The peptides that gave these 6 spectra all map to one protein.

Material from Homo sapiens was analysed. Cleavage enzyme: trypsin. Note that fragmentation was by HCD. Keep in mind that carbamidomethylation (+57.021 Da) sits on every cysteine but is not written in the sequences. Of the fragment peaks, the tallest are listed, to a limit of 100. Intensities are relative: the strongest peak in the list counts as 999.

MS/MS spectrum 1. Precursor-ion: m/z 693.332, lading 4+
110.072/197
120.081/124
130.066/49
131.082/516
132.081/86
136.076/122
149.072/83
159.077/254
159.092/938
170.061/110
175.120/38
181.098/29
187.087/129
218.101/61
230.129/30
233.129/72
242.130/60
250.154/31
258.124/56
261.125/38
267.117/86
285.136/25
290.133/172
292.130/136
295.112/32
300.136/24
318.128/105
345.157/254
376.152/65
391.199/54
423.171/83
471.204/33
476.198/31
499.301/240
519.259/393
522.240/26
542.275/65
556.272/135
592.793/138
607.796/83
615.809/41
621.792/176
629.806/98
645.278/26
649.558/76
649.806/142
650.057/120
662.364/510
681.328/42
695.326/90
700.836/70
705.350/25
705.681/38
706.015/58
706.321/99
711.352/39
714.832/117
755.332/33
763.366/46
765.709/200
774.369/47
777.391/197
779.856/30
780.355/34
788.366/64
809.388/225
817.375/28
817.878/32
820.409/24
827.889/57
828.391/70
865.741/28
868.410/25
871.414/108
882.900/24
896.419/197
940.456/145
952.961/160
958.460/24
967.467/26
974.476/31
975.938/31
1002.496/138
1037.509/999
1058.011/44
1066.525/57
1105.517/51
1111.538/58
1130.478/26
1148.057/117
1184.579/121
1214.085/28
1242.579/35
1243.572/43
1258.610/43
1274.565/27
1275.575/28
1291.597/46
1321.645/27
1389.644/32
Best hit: SAWMYQVLHEGFHFPYDYPNLR
Assignment confidence: 99%
Fragment annotation: 110.072 -> imm. H | 120.081 -> imm. F | 131.082 -> a_2 | 136.076 -> imm. Y | 159.077 -> b_2 | 159.092 -> imm. W | 175.120 -> y_1 | 230.129 -> AW-CO internal | 233.129 -> PY-CO internal | 250.154 -> y_4++ | 258.124 -> AW internal | 261.125 -> PY internal | 267.117 -> MY-CO internal | 285.136 -> FH internal | 290.133 -> WM-CO internal | 292.130 -> YQ internal | 295.112 -> MY internal | 318.128 -> WM internal | 345.157 -> b_3 | 376.152 -> PYD internal | 391.199 -> YQV internal | 423.171 -> MYQ internal | 471.204 -> HEGF internal | 476.198 -> b_4 | 499.301 -> y_4 | 519.259 -> y_8++ | 522.240 -> MYQV internal | 592.793 -> y_9++ | 662.364 -> y_5 | 711.352 -> y_17+++ | 763.366 -> y_12++ | 765.709 -> y_18+++ | 777.391 -> y_6 | 809.388 -> y_19+++ | 827.889 -> y_13++ | 828.391 -> y_13++ 13C | 871.414 -> y_20+++ | 896.419 -> y_14++ | 940.456 -> y_7 | 952.961 -> y_15++ | 1002.496 -> y_16++ | 1037.509 -> y_8 | 1058.011 -> y_17-NH3++ | 1066.525 -> y_17++ | 1148.057 -> y_18++ | 1184.579 -> y_9 | 1321.645 -> y_10

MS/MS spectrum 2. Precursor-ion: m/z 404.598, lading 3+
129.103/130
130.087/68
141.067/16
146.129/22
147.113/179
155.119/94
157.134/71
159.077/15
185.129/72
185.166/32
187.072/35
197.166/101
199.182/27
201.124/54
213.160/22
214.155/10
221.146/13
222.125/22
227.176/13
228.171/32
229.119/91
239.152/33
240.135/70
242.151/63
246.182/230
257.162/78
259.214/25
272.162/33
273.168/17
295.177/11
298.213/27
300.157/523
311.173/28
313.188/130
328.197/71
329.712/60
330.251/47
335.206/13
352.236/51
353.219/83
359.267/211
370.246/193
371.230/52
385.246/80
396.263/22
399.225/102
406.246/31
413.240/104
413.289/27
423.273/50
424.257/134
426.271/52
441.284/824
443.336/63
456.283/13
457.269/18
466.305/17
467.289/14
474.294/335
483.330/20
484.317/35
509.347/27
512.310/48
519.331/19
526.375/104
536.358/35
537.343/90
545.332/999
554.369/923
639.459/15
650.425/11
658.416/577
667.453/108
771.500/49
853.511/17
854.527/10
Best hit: KQLAILADLVK
Assignment confidence: 99%
Fragment annotation: 129.103 -> y_1-H2O | 130.087 -> y_1-NH3 | 147.113 -> y_1 | 157.134 -> LA-CO internal | 159.077 -> AD-CO internal | 185.129 -> LA internal | 185.166 -> LV-CO internal | 187.072 -> AD internal | 199.182 -> IL-CO internal | 201.124 -> DL-CO internal | 213.160 -> LV internal | 214.155 -> QL-CO internal | 221.146 -> b_4++ | 227.176 -> IL internal | 228.171 -> y_2-H2O | 229.119 -> DL internal | 239.152 -> b_2-H2O | 240.135 -> b_2-NH3 | 242.151 -> QL internal | 246.182 -> y_2 | 257.162 -> b_2 | 273.168 -> y_5++ | 298.213 -> LAI internal | 300.157 -> LAD internal | 313.188 -> QLA internal | 329.712 -> y_6++ | 352.236 -> b_3-H2O | 353.219 -> b_3-NH3 | 359.267 -> y_3 | 370.246 -> b_3 | 399.225 -> ADLV internal | 413.240 -> ILAD internal | 413.289 -> a_4 | 423.273 -> b_4-H2O | 424.257 -> b_4-NH3 | 426.271 -> QLAI internal | 441.284 -> b_4 | 456.283 -> y_4-H2O | 457.269 -> y_4-NH3 | 474.294 -> y_4 | 526.375 -> a_5 | 536.358 -> b_5-H2O | 537.343 -> b_5-NH3 | 545.332 -> y_5 | 554.369 -> b_5 | 639.459 -> a_6 | 650.425 -> b_6-NH3 | 658.416 -> y_6 | 667.453 -> b_6 | 771.500 -> y_7 | 853.511 -> b_8

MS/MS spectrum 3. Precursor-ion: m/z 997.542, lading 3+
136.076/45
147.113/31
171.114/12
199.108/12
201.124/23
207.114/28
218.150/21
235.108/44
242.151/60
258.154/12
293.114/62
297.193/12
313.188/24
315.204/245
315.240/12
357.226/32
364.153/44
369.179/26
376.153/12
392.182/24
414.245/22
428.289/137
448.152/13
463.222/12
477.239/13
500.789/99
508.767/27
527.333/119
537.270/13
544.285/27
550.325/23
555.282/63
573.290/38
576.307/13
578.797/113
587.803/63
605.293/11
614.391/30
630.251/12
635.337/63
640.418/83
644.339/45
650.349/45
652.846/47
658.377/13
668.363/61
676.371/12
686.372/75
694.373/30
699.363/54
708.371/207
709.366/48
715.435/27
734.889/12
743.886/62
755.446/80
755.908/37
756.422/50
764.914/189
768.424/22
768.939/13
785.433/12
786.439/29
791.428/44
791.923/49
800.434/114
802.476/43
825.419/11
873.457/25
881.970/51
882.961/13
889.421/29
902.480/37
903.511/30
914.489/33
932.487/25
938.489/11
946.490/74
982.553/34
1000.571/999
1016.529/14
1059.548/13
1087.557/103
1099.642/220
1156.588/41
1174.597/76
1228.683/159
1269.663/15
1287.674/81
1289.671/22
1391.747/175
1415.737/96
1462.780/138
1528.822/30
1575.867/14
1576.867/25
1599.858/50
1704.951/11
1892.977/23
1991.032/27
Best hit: RTVGILDM[Oxidation]GGASLQIAYEVPTSTSVLPAK
Assignment confidence: 99%
Fragment annotation: 136.076 -> imm. Y | 147.113 -> y_1 | 171.114 -> GI internal | 199.108 -> PT internal | 201.124 -> y_2-NH3 | 207.114 -> AY-CO internal | 218.150 -> y_2 | 235.108 -> AY internal | 242.151 -> LQ internal | 258.154 -> b_2 | 293.114 -> YE internal | 297.193 -> y_3-H2O | 313.188 -> QIA internal | 315.204 -> y_3 | 357.226 -> b_3 | 364.153 -> AYE internal | 376.153 -> LDM[Oxidation] internal | 392.182 -> YEV internal | 414.245 -> b_4 | 428.289 -> y_4 | 463.222 -> AYEV internal | 477.239 -> IAYE internal | 500.789 -> y_10++ | 508.767 -> b_10++ | 527.333 -> b_5 | 544.285 -> b_11++ | 550.325 -> y_11++ | 573.290 -> PTSTSV internal | 578.797 -> b_12-H2O++ | 587.803 -> b_12++ | 614.391 -> y_6 | 635.337 -> b_13-H2O++ | 640.418 -> b_6 | 644.339 -> b_13++ | 699.363 -> b_14-H2O++ | 708.371 -> b_14++ | 715.435 -> y_7 | 755.446 -> b_7 | 755.908 -> b_15-H2O++ | 764.914 -> b_15++ | 791.428 -> b_16-H2O++ | 791.923 -> b_16-NH3++ | 800.434 -> b_16++ | 802.476 -> y_8 | 873.457 -> b_17-NH3++ | 881.970 -> b_17++ | 902.480 -> b_8 | 903.511 -> y_9 | 946.490 -> b_18++ | 982.553 -> y_10-H2O | 1000.571 -> y_10 | 1016.529 -> b_10 | 1087.557 -> b_11 | 1099.642 -> y_11 | 1156.588 -> b_12-H2O | 1174.597 -> b_12 | 1228.683 -> y_12 | 1269.663 -> b_13-H2O | 1287.674 -> b_13 | 1391.747 -> y_13 | 1415.737 -> b_14 | 1462.780 -> y_14 | 1528.822 -> b_15 | 1575.867 -> y_15 | 1576.867 -> y_15 13C | 1599.858 -> b_16 | 1991.032 -> b_19

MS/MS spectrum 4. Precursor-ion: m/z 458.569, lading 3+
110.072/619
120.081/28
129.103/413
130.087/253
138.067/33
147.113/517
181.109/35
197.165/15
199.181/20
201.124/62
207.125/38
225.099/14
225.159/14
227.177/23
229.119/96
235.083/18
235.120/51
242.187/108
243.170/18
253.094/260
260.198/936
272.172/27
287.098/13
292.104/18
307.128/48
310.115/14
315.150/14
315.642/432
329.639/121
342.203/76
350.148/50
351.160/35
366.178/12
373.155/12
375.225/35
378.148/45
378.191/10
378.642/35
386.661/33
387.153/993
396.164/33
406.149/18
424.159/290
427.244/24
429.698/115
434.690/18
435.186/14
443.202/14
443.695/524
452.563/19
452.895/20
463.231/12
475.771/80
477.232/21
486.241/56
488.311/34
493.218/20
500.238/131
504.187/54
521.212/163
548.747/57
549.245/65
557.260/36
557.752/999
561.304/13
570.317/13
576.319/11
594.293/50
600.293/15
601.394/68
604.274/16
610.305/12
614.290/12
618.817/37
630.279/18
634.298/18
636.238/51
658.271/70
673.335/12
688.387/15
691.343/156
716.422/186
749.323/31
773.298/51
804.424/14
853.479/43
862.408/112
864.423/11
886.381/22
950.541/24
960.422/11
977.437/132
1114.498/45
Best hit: HN[Deamidated]GNPHDLLDIK
Assignment confidence: 99%
Fragment annotation: 110.072 -> imm. H | 129.103 -> y_1-H2O | 130.087 -> y_1-NH3 | 147.113 -> y_1 | 199.181 -> LL-CO internal | 201.124 -> DL-CO internal | 207.125 -> PH-CO internal | 225.099 -> a_2 | 227.177 -> LL internal | 229.119 -> DL internal | 235.083 -> b_2-H2O | 235.120 -> PH internal | 242.187 -> y_2-H2O | 243.170 -> y_2-NH3 | 253.094 -> b_2 | 260.198 -> y_2 | 287.098 -> N[Deamidated]GN internal | 292.104 -> b_3-H2O | 310.115 -> b_3 | 329.639 -> b_6++ | 342.203 -> DLL internal | 350.148 -> PHD internal | 366.178 -> HDL internal | 375.225 -> y_3 | 378.148 -> b_7-H2O++ | 378.642 -> b_7-NH3++ | 387.153 -> b_7++ | 396.164 -> a_4 | 406.149 -> b_4-H2O | 424.159 -> b_4 | 427.244 -> y_7++ | 434.690 -> b_8-H2O++ | 435.186 -> b_8-NH3++ | 443.695 -> b_8++ | 452.563 -> prec-H2O+++ | 452.895 -> prec-NH3+++ | 463.231 -> PHDL internal | 475.771 -> y_8++ | 488.311 -> y_4 | 493.218 -> a_5 | 500.238 -> b_9++ | 504.187 -> b_5-NH3 | 521.212 -> b_5 | 548.747 -> b_10-H2O++ | 549.245 -> b_10-H2O++ 13C | 557.752 -> b_10++ | 561.304 -> y_10++ | 576.319 -> PHDLL internal | 601.394 -> y_5 | 610.305 -> y_11-NH3++ | 614.290 -> b_11++ | 618.817 -> y_11++ | 630.279 -> a_6 | 658.271 -> b_6 | 691.343 -> PHDLLD internal | 716.422 -> y_6 | 773.298 -> b_7 | 853.479 -> y_7 | 886.381 -> b_8 | 950.541 -> y_8 | 1114.498 -> b_10

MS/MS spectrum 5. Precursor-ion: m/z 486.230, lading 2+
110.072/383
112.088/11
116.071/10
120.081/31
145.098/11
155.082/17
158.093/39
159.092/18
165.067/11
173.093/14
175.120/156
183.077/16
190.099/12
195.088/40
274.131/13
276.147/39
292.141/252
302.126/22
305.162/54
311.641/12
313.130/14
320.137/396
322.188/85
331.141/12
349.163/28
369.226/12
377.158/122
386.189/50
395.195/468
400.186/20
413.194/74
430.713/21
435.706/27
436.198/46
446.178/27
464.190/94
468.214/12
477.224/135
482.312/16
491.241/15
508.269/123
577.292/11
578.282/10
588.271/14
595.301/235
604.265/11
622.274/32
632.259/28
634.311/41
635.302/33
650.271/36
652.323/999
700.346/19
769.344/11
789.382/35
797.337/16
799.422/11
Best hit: [Gln->pyro-Glu]-QAHGSWFR
Assignment confidence: 99%
Fragment annotation: 110.072 -> imm. H | 112.088 -> imm. R-NH3 | 120.081 -> imm. F | 155.082 -> a_2 | 158.093 -> y_1-NH3 | 159.092 -> imm. W | 165.067 -> b_2-H2O | 175.120 -> y_1 | 183.077 -> b_2 | 195.088 -> HG internal | 292.141 -> a_3 | 302.126 -> b_3-H2O | 305.162 -> y_2-NH3 | 313.130 -> GSW-H2O internal | 320.137 -> b_3 | 322.188 -> y_2 | 331.141 -> GSW internal | 349.163 -> a_4 | 377.158 -> b_4 | 386.189 -> y_6-H2O++ | 395.195 -> y_6++ | 430.713 -> y_7++ | 436.198 -> a_5 | 446.178 -> b_5-H2O | 464.190 -> b_5 | 477.224 -> prec-H2O++ | 491.241 -> y_3-NH3 | 508.269 -> y_3 | 577.292 -> y_4-H2O | 595.301 -> y_4 | 622.274 -> a_6 | 632.259 -> b_6-H2O | 634.311 -> y_5-H2O | 635.302 -> y_5-NH3 | 650.271 -> b_6 | 652.323 -> y_5 | 769.344 -> a_7 | 789.382 -> y_6 | 797.337 -> b_7

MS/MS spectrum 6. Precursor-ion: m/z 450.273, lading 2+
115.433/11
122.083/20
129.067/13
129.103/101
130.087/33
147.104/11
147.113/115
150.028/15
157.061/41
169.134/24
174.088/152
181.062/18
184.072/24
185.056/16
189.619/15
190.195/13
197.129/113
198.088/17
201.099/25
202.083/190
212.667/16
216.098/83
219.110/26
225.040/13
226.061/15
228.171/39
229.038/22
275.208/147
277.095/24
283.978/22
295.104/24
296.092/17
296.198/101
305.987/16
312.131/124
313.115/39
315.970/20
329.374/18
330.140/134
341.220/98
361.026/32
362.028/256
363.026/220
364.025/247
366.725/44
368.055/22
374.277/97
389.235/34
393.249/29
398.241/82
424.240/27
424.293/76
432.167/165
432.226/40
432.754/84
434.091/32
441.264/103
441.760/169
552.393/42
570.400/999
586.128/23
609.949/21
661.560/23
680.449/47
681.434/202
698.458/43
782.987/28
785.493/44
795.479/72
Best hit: NSQPVVKK
Assignment confidence: 99%
Fragment annotation: 129.103 -> y_1-H2O | 130.087 -> y_1-NH3 | 147.113 -> y_1 | 169.134 -> PV-CO internal | 174.088 -> a_2 | 184.072 -> b_2-H2O | 185.056 -> b_2-NH3 | 197.129 -> PV internal | 198.088 -> SQ-H2O internal | 202.083 -> b_2 | 216.098 -> SQ internal | 228.171 -> VK internal | 275.208 -> y_2 | 296.198 -> PVV internal | 312.131 -> b_3-H2O | 313.115 -> b_3-NH3 | 330.140 -> b_3 | 341.220 -> y_6-NH3++ | 374.277 -> y_3 | 393.249 -> y_7++ | 424.293 -> PVVK internal | 441.264 -> prec-H2O++ | 441.760 -> prec-NH3++ | 570.400 -> y_5 | 681.434 -> y_6-NH3 | 698.458 -> y_6 | 785.493 -> y_7

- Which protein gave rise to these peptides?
  Ectonucleoside triphosphate diphosphohydrolase 7 (ENTPD7, Q9NQZ7).

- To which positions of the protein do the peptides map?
  HNGNPHDLLDIK (105-116), NSQPVVKK (122-129), KQLAILADLVK (184-194), RTVGILDMGGASLQIAYEVPTSTSVLPAK (252-280), SAWMYQVLHEGFHFPYDYPNLR (480-501), QAHGSWFR (537-544).

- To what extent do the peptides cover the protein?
  The peptides cover 90 of the 604 residues, i.e. 15%.